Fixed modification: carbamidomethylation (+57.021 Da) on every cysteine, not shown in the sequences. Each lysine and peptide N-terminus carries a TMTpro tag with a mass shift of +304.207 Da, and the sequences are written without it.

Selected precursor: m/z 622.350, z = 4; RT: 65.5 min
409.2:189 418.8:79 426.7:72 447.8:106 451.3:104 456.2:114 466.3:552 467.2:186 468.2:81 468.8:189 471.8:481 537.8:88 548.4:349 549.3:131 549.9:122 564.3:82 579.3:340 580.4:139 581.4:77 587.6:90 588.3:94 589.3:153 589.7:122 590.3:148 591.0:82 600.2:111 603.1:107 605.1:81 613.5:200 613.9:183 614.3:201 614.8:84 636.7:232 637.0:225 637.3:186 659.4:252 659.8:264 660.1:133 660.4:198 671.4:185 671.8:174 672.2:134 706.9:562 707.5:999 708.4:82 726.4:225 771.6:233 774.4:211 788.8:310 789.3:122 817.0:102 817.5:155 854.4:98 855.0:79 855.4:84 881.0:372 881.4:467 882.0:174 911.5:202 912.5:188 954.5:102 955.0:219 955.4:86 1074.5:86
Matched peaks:
y3+ +PHR	409.2
y4+ +G	466.3
y5+ +I	579.3
y6+ +F	726.4
y7+ +Q	854.4
y8+ +G	911.5
y8++	456.2
y9+ +Y	1074.5
y9++	537.8
b2++ +KV	418.8
b4++ +VY	549.9
b6++ +EN	671.4
b7++ +A	706.9
b8++ +Y	788.8
b10++ +GQ	881.4
b11++ +F	954.5
b9++ or y14-H2O++	817.0
y4+ isotope	467.2
y5+ isotope	580.4
Suggested sequence: KVVYENAYGQFIGPHR
Assignment confidence: 0.99
Molecular formula: C103[13C]14H178N26[15N]4O29
Calculated mass: 2485.3727 Da
Backbone bonds with an ion: 10 of 15
Protein match: Thioredoxin reductase 1, cytoplasmic (TXNRD1, Q16881)
Residues: 274-289
Organism: Homo sapiens
Precursor neutral mass: 2485.371 Da
Residues whose order the peaks leave open: K1-V2, V3-Y4, E5-N6, P14-R16

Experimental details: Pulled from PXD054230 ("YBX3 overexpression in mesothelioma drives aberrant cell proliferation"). Sample from Homo sapiens. Sample details: material: cultured cells; mixed conditions: mesothelioma patient-derived cell lines 7T, 8T, 13T and healthy primary control cells. The peptides come from proteins digested with trypsin. Fragmentation: CID; instrument: Orbitrap Fusion Lumos. Fragment m/z values are accurate only to about 0.5.